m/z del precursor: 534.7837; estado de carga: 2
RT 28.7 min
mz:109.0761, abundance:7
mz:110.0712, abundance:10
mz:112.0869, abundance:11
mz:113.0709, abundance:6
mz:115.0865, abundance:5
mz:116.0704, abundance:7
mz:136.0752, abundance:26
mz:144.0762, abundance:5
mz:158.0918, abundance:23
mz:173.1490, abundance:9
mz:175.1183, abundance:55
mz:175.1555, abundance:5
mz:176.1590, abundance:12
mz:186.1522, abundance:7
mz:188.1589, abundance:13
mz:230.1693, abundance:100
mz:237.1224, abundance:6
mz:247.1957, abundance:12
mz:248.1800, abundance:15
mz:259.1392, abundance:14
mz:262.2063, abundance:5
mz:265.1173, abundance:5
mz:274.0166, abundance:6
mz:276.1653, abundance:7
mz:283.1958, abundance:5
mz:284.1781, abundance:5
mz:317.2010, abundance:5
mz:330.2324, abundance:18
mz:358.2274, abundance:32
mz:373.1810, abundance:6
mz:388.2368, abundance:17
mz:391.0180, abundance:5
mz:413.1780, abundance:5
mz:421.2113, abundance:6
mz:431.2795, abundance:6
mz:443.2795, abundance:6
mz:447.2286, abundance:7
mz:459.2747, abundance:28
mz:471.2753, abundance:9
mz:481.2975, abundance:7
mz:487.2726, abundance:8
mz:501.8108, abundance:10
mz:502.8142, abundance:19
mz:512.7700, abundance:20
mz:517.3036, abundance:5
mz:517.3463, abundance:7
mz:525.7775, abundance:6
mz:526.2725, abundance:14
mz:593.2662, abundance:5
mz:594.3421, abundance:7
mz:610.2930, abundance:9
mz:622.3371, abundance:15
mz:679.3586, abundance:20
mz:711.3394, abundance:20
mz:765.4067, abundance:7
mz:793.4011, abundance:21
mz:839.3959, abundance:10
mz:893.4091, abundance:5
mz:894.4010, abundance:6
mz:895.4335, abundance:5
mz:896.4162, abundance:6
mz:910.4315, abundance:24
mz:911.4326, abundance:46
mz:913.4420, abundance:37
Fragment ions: 175.1183 (y1), 276.1653 (y2), 447.2286 (y4), 610.2930 (y5), 711.3394 (y6), 358.2274 (b1), 459.2747 (b2), 622.3371 (b3), 679.3586 (b4), 793.4011 (b5), 158.0918 (y1-NH3), 259.1392 (y2-NH3), 373.1810 (y3-NH3), 593.2662 (y5-NH3), 330.2324 (a1), 431.2795 (a2), 594.3421 (a3), 765.4067 (a5), 525.7775 (p-H2O²⁺), 526.2725 (p-NH3²⁺), 112.0869 (imm(R-NH3)), 136.0752 (imm(Y)), 230.1693 (tag ion)
Likeliest peptide: [TMT6plex]-QTYGNTR
Posterior probability: 99%
Elemental formula: C42[13C]4H74N13[15N]O15; Monoisotopic mass: 1067.5563 Da; Explained intensity: 53%; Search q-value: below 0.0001; Measured neutral mass: 1067.553 Da; Order not fixed by the main ion series: none

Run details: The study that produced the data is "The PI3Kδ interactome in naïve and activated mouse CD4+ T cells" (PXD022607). The sample originates from Mus musculus. Experimental condition: material: CD4+ T cell blasts; extract: streptavidin affinity purification; mixed: p110δ-AviTag vs control pull-down, unstimulated vs TCR-stimulated. Protein digestion was performed with trypsin. Fragment spectra were generated by HCD and measured on Q Exactive Plus.